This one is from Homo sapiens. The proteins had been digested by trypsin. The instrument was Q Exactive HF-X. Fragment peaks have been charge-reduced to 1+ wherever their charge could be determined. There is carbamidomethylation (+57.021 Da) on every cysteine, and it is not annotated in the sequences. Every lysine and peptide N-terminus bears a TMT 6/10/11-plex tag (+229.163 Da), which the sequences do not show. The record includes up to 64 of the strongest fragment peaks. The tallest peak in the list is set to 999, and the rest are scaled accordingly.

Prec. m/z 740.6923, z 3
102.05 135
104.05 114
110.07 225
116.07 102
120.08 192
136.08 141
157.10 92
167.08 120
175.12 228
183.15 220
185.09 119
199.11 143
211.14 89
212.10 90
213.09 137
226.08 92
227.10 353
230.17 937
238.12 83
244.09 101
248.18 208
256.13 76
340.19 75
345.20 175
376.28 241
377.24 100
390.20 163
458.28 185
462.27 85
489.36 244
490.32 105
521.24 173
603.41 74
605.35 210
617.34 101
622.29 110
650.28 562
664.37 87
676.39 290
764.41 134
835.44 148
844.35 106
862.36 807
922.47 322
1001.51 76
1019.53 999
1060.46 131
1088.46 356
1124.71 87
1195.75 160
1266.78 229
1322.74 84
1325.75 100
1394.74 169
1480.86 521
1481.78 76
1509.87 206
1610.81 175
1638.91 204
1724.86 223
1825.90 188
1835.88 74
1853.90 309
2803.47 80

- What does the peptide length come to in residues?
  It has 17 residues.

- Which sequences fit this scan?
  * CMEPDPEIPSAFNSLQR: secure, 99%

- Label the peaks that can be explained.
  175.12 y1; 617.34 y5; 764.41 y6; 835.44 y7; 922.47 y8; 1019.53 y9; 390.20 b1; 521.24 b2; 650.28 b3; 862.36 b5; 1088.46 b7; 1001.51 y9-H2O; 844.35 b5-H2O; 622.29 a3; 1060.46 a7; 238.12 internal PSA-H2O; 256.13 internal PSA; 340.19 internal PEI; 102.05 imm. E; 104.05 imm. M; 120.08 imm. F; 230.17 intact tag

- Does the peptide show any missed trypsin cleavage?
  No missed cleavages.

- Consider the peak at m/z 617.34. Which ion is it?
  The ion y5 gives the peak at m/z 617.34; it corresponds to the last 5 residues (NSLQR), charge 1+.